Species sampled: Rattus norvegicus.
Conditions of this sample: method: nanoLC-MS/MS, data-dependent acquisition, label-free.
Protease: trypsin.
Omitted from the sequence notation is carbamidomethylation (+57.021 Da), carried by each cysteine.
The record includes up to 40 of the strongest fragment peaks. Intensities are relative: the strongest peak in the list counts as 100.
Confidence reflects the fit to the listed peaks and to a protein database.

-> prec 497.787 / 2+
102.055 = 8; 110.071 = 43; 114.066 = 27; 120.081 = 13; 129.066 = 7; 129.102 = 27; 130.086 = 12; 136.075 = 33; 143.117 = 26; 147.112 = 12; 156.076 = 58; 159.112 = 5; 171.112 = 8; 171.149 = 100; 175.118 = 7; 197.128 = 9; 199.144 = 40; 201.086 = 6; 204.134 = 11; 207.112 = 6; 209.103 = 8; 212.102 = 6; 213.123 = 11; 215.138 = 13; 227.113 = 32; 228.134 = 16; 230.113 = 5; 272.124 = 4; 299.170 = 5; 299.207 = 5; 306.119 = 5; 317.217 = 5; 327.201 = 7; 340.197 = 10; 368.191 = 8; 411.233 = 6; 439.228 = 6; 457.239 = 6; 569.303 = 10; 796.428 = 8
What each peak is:
mz,ion
156.076,y1 +H
227.113,y2 +A
340.197,y3 +L
411.233,y4 +A
569.303,y6 +AS
796.428,y9 +AGV
199.144,b2 +VV
327.201,b4 +AG
209.103,y2-H2O
171.149,a2
299.207,a4
129.066,int(AG)
143.117,int(VA-CO)
171.112,int(VA)
212.102,int(ASA-H2O)
228.134,int(VAG)
230.113,int(ASA)
299.170,int(AGVA)
110.071,imm. H
Interpretation: VVAGVASALAH, probability 99%
Mods: none
Elemental formula: C44H75N13O13
Theoretical neutral mass: 993.5607 Da
Bonds covered: 7 of 10
Termini: one end was not made by the enzyme